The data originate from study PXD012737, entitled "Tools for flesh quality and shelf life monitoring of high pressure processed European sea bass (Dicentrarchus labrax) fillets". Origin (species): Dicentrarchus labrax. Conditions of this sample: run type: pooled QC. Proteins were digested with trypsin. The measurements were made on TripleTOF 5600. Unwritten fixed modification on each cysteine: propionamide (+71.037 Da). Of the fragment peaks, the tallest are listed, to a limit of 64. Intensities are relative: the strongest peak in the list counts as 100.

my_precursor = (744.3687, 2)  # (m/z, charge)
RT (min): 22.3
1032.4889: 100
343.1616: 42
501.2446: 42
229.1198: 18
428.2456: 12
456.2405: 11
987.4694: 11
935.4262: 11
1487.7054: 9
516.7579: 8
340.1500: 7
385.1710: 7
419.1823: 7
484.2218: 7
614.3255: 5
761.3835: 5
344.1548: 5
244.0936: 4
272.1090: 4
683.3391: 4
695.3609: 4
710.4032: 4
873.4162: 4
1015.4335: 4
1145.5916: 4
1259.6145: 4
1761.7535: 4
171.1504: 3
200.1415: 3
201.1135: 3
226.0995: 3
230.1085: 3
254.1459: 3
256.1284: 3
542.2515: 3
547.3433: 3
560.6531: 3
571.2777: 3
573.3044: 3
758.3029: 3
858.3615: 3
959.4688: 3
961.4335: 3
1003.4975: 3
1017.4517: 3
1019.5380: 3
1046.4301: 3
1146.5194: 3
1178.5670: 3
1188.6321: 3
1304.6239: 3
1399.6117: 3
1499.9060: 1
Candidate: VENLPCFIPNDR
How sure: 0.99
PTMs: only the fixed ones
Elemental formula: C65H102N18O20S
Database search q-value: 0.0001
Observed mass: 1486.723 Da
Peak assignments:
1032.4889: 100 [y_8]
343.1616: 42 [b_3]
501.2446: 42 [y_4]
229.1198: 18 [b_2]
428.2456: 12 [?]
456.2405: 11 [b_4]
987.4694: 11 [?]
935.4262: 11 [y_7]
1487.7054: 9 [?]
516.7579: 8 [y_8++]
340.1500: 7 [?]
385.1710: 7 [?]
419.1823: 7 [?]
484.2218: 7 [y_4-NH3]
614.3255: 5 [y_5]
761.3835: 5 [y_6]
344.1548: 5 [?]
244.0936: 4 [int EN]
272.1090: 4 [?]
683.3391: 4 [?]
695.3609: 4 [?]
710.4032: 4 [?]
873.4162: 4 [?]
1015.4335: 4 [?]
1145.5916: 4 [y_9]
1259.6145: 4 [y_10]
1761.7535: 4 [?]
171.1504: 3 [?]
200.1415: 3 [?]
201.1135: 3 [?]
226.0995: 3 [?]
230.1085: 3 [?]
254.1459: 3 [?]
256.1284: 3 [?]
542.2515: 3 [?]
547.3433: 3 [?]
560.6531: 3 [?]
571.2777: 3 [?]
573.3044: 3 [?]
758.3029: 3 [?]
858.3615: 3 [?]
959.4688: 3 [?]
961.4335: 3 [?]
1003.4975: 3 [?]
1017.4517: 3 [?]
1019.5380: 3 [?]
1046.4301: 3 [?]
1146.5194: 3 [?]
1178.5670: 3 [?]
1188.6321: 3 [?]
1304.6239: 3 [?]
1399.6117: 3 [?]
1499.9060: 1 [?]